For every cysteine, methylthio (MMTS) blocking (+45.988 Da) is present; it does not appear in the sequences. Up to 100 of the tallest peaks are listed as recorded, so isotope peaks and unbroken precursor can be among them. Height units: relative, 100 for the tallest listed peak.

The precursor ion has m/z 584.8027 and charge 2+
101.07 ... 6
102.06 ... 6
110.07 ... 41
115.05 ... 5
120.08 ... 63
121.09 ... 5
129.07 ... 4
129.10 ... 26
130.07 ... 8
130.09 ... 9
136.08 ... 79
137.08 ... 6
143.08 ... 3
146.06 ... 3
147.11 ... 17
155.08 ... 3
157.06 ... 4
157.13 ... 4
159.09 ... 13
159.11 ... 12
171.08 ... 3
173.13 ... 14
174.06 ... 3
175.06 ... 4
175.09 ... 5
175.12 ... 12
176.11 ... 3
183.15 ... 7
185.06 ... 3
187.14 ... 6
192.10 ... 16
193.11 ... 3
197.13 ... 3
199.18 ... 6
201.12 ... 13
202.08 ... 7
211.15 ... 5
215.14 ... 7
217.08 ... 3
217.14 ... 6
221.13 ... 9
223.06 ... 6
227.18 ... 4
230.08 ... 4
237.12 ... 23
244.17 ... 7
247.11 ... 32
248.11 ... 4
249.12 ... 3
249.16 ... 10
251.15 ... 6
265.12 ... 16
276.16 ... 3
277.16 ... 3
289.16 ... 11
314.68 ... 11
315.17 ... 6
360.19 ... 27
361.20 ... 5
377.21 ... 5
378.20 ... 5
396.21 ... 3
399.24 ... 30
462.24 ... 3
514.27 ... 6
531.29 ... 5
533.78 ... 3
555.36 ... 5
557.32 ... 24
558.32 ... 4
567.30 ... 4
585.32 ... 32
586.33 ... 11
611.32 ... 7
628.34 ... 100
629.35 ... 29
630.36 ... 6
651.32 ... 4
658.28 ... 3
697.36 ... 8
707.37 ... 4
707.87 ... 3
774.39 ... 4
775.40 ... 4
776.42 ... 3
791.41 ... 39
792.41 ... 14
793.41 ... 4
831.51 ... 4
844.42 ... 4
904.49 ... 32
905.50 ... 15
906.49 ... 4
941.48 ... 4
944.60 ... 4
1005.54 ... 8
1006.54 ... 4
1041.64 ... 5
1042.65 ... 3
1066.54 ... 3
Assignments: imm E at 102.06, imm Y at 136.08, imm Y M+1 at 137.08, y1 at 175.12, internal PL-CO at 183.15, internal TL-CO at 187.14, internal TL-H2O at 197.13, internal PL at 211.15, internal TL at 215.14, a2 at 237.12, b2-H2O at 247.11, b2-H2O M+1 at 248.11, internal LY-CO at 249.16, b2 at 265.12, internal LY at 277.16, y2 at 289.16, y5^2 at 314.68, y5^2 M+1 at 315.17, b3-H2O at 360.19, b3-H2O M+1 at 361.20, b3 at 378.20, y6^2 at 396.21, y4 at 531.29, y5-NH3 at 611.32, y5 at 628.34, y5 M+1 at 629.35, y6-NH3 at 774.39, y6 at 791.41, y6 M+1 at 792.41, y6 M+2 at 793.41, y7 at 904.49, y7 M+1 at 905.50, y8 at 1005.54, y8 M+1 at 1006.54
Top candidate: YTLYPLENR (prob. 99%)
Monoisotopic mass: 1167.5924 Da
Precursor mass error: -1.3 ppm
Share of listed intensity explained: 50%
Cleavages seen: 7 of 8
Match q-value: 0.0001
Organism: Saccharomyces cerevisiae

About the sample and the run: Species sampled: Saccharomyces cerevisiae. Sample details: material: mitochondria; method: Orbitrap Exploris 480, DDA positive mode. The enzyme used for digestion was trypsin.